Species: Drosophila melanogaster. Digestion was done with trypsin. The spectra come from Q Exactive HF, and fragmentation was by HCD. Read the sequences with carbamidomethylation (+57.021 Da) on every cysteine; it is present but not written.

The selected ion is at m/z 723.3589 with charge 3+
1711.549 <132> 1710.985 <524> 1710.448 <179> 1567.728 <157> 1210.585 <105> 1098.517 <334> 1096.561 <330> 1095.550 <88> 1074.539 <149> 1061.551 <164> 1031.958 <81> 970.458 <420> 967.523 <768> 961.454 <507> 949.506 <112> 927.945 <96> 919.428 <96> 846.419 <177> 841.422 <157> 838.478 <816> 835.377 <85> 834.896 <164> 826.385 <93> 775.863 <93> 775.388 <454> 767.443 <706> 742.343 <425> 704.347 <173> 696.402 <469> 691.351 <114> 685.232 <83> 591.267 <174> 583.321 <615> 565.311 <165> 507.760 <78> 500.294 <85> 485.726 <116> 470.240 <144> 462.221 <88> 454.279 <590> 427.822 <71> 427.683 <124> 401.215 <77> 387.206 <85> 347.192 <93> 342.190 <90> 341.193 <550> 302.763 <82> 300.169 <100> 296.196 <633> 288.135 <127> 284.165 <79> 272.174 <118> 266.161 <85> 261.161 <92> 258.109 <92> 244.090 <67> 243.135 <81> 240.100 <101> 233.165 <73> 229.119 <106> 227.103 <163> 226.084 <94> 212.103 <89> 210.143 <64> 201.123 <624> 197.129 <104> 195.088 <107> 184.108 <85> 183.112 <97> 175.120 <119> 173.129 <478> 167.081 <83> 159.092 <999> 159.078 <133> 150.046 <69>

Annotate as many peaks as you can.
159.092	imm. W
173.129	a2
183.112	b2-H2O
195.088	int(GH)
201.123	b2
243.135	int(LE)
266.161	y2-H2O
272.174	int(IW-CO)
288.135	int(WT)
296.196	b3-H2O
300.169	int(IW)
341.193	y3
387.206	int(SIW)
401.215	int(IWT)
454.279	y4
500.294	b4
565.311	y5-H2O
583.321	y5
691.351	y13++
696.402	y6
767.443	y7
775.863	y15-NH3++
826.385	y16-NH3++
834.896	y16++
838.478	y8
919.428	y17-NH3++
927.945	y17++
949.506	y9-H2O
967.523	y9
1096.561	y10
1567.728	y15

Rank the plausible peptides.
  ISIWTADGNNEEAALEIGHK	99%

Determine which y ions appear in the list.
y3, y4, y5, y6, y7, y8, y9, y10, y13, y15, y16 and y17.

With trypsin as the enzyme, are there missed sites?
No, none.

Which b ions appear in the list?
b2 and b4.

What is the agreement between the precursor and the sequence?
The error is +0.1 ppm, given a calculated m/z of 723.3588.